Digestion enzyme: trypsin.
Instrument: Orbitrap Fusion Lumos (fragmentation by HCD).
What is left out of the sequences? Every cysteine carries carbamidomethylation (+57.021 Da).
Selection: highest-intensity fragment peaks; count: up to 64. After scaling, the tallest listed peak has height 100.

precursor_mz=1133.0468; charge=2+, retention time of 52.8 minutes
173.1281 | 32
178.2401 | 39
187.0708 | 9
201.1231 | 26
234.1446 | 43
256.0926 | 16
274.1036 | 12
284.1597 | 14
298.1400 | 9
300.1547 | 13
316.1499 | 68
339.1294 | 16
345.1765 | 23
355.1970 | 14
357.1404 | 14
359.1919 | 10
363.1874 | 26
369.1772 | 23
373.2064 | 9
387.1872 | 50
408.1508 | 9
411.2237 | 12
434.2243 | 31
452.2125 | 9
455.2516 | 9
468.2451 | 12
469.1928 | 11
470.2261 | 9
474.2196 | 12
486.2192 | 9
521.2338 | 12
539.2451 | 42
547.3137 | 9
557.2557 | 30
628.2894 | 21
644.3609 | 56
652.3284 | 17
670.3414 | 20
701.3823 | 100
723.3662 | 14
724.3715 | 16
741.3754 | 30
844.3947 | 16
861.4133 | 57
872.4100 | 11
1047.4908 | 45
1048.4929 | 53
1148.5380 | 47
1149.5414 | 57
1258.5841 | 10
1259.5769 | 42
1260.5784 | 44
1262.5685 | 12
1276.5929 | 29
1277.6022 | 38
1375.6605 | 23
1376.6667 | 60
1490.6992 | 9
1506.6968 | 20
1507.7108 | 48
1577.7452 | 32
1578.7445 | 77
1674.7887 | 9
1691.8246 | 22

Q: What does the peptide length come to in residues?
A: Length: 21 residues.

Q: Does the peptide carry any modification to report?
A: None to report.

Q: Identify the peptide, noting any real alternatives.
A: SLDASTIAMVQTWCGPLAESK 99%

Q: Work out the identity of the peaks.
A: {"173.1281": "a2", "187.0708": "DA internal", "201.1231": "b2", "234.1446": "y2", "256.0926": "DAS-H2O internal", "274.1036": "DAS internal", "298.1400": "b3-H2O", "300.1547": "LDA internal", "316.1499": "b3", "345.1765": "y3-H2O", "359.1919": "a4", "363.1874": "y3", "369.1772": "b4-H2O", "373.2064": "ASTI internal", "387.1872": "b4", "411.2237": "PLAE internal", "434.2243": "y4", "474.2196": "b5", "547.3137": "y5", "557.2557": "b6-H2O", "644.3609": "y6", "670.3414": "b7-H2O", "701.3823": "y7", "741.3754": "b8-H2O", "861.4133": "y8", "872.4100": "b9-H2O", "1047.4908": "y9", "1048.4929": "y9 M+1", "1148.5380": "y10", "1149.5414": "y10 M+1", "1258.5841": "y11-H2O", "1259.5769": "y11-NH3", "1260.5784": "y11-NH3 M+1", "1276.5929": "y11", "1277.6022": "y11 M+1", "1375.6605": "y12", "1506.6968": "y13", "1577.7452": "y14"}